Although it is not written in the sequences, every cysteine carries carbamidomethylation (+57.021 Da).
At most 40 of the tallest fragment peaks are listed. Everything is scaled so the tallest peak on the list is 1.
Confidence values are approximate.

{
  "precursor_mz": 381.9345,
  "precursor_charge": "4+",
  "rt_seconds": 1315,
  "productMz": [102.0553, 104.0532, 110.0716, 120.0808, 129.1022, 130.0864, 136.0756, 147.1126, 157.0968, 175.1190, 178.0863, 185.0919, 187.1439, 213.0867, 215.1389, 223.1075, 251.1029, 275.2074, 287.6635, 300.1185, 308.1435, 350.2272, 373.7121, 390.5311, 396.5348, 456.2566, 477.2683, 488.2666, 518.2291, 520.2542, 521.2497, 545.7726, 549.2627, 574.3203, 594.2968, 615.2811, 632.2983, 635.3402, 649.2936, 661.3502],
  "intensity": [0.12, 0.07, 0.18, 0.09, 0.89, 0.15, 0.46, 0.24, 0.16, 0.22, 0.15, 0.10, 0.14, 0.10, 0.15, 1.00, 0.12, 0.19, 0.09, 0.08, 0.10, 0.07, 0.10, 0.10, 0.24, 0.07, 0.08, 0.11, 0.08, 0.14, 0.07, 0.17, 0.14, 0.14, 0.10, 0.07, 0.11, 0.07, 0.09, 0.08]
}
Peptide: SYSPDGKESPSDKK, secure
Mods: none | Molecular formula: C64H101N17O26 | Explained intensity: 66% | Precursor neutral mass: 1523.709 Da | Residues whose order the peaks leave open: S1-Y2, D5-E8, S11-D12
Marked peaks: a2 (223.11), y1-H2O (129.10), imm Y (136.08), y1 (147.11), y11^3+ (396.53), y2 (275.21), y10^2+ (545.77), int SP-CO (157.10), y1-NH3 (130.09), y5 (574.32), imm E (102.06), b2 (251.10), int SP (185.09), int PD (213.09), y11^2+ (594.30), y5^2+ (287.66), y4 (477.27), y6 (661.35), int SPD (300.12)

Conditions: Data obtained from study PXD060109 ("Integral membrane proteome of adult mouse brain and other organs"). The sample is from Mus musculus. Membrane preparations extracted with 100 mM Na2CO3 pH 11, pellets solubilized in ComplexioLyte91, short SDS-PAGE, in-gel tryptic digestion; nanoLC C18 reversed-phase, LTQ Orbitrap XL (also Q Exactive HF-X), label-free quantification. The sample: genotype: wild type; material: spleen; extract: integral membrane fraction (carbonate-extracted); time: adult. The digest was prepared with trypsin.